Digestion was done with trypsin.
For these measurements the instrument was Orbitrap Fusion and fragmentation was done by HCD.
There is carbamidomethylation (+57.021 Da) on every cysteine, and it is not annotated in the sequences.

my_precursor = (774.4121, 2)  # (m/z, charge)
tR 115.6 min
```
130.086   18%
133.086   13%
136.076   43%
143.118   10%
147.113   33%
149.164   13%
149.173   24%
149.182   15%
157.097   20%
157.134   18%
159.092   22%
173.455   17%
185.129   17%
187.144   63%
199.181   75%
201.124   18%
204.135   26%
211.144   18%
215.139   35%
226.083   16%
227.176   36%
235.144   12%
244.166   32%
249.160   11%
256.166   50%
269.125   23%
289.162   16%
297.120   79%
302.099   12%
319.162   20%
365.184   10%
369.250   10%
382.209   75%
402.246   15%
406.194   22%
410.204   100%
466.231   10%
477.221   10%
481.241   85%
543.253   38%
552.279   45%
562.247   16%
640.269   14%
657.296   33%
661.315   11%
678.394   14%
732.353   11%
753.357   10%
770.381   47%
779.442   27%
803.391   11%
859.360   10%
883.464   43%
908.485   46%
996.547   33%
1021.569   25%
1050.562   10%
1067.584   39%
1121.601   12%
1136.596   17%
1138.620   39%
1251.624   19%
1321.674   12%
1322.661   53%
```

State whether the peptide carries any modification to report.
Yes (cyclisation to pyroglutamate on the N-terminus).

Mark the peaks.
y1-NH3 at 130.086 | y1 at 147.113 | internal AI-CO at 157.134 | internal AI at 185.129 | internal LI-CO at 199.181 | b2 at 226.083 | internal LI at 227.176 | internal AIA at 256.166 | a3 at 269.125 | b3 at 297.120 | y3 at 319.162 | internal IAAL at 369.250 | a4 at 382.209 | y4 at 406.194 | b4 at 410.204 | b5 at 481.241 | y5 at 543.253 | b6 at 552.279 | y6-NH3 at 640.269 | y6 at 657.296 | y7-NH3 at 753.357 | y7 at 770.381 | y8 at 883.464 | y9 at 996.547 | y10-NH3 at 1050.562 | y10 at 1067.584 | y11-NH3 at 1121.601 | y11 at 1138.620

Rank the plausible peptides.
1. [Gln->pyro-Glu]-QNAIAALILNHSGDK (confidence 0.99)